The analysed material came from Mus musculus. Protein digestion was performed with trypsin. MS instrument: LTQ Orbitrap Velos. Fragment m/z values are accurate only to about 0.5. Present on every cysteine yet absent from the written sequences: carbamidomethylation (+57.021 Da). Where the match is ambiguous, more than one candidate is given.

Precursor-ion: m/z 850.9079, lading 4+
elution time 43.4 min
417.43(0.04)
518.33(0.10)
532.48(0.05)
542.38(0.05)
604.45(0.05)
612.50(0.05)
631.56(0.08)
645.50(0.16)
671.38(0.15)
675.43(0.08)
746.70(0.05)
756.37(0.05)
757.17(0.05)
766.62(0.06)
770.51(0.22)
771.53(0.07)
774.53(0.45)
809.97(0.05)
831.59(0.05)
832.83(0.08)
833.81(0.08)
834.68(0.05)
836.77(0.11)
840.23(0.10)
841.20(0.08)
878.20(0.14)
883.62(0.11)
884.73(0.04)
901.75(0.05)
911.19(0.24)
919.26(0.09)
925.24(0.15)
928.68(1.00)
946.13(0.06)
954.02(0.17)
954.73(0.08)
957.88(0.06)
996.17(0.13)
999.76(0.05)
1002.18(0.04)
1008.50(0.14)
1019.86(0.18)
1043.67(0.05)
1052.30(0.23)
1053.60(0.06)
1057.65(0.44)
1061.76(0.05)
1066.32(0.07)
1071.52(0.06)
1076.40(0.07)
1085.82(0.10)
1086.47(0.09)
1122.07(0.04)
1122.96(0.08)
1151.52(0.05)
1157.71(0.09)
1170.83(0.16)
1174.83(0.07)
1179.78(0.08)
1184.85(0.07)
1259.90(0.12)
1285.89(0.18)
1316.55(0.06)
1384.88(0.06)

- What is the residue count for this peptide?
  Length: 32 residues.

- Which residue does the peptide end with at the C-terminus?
  K (lysine).

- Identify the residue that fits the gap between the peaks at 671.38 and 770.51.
  With a residue mass of 99.07, valine (V) matches the gap of 99.13.

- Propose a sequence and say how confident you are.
  SSGLANVPAPGPERDHTTVEDLGGCLVEYMTK 0.99

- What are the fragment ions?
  {"911.19": "b27(3+)", "1052.30": "b30(3+)", "770.51": "y6", "1019.86": "y28(3+)", "954.02": "b28(3+)", "1170.83": "b24-H2O(2+)", "925.24": "y25(3+)", "671.38": "y5", "1008.50": "b20(2+) or b29(3+)", "878.20": "b26(3+)", "996.17": "y27(3+)", "1259.90": "b25(2+)", "836.77": "y22(3+)", "883.62": "y7", "840.23": "b25(3+)", "1085.82": "b31(3+)", "1157.71": "y10", "1179.78": "b24(2+)", "1122.96": "b22(2+)", "1066.32": "b21(2+)", "771.53": "y6 iso1", "542.38": "y4", "1043.67": "y8", "612.50": "b7-NH3", "884.73": "y7 iso1"}

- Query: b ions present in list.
  b21, b22, b24, b25, b26, b27, b28, b30 and b31.

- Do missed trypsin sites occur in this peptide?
  Number missed: 1, directly after R14.

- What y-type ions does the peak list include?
  y4, y5, y6, y7, y8, y10, y22, y25, y27 and y28.